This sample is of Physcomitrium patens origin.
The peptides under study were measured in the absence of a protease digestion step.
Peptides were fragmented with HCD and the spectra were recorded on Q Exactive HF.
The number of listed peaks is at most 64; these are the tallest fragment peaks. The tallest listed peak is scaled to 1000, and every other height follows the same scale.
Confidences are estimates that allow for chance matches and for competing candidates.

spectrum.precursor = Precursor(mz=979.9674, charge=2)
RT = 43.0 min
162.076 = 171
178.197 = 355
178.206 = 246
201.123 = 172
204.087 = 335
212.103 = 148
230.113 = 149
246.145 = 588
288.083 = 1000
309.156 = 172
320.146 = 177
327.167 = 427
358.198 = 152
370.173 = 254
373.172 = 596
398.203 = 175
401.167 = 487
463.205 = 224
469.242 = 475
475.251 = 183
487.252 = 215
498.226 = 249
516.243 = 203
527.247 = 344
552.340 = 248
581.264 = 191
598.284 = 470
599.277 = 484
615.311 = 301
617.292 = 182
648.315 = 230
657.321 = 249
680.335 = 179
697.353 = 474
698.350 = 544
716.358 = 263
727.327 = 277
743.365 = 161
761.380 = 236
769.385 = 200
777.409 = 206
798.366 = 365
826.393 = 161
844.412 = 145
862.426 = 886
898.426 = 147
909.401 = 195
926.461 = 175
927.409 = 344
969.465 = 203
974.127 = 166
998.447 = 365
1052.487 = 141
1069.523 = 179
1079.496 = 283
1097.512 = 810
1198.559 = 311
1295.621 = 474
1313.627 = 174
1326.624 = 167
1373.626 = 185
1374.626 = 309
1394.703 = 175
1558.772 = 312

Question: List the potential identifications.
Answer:
- GDDLPTQAEAVTQGTQTVQ (high)

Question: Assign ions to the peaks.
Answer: 201.123 -> internal-VT, 212.103 -> internal-TQ-H2O, 230.113 -> internal-TQ, 246.145 -> y2, 288.083 -> b3, 309.156 -> internal-PTQ-H2O, 327.167 -> internal-PTQ, 373.172 -> a4, 398.203 -> internal-PTQA, 401.167 -> b4, 475.251 -> y4, 527.247 -> internal-PTQAE, 598.284 -> internal-PTQAEA, 615.311 -> y6-H2O, 727.327 -> b7, 743.365 -> y7-H2O, 761.380 -> y7, 798.366 -> b8, 844.412 -> y8-H2O, 862.426 -> y8, 909.401 -> b9-H2O, 927.409 -> b9, 998.447 -> b10, 1069.523 -> a11, 1079.496 -> b11-H2O, 1097.512 -> b11, 1198.559 -> b12, 1326.624 -> b13, 1558.772 -> y15

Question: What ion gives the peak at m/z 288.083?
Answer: The identity of the m/z 288.083 peak is b3: the first 3 residues (GDD), charge 1+.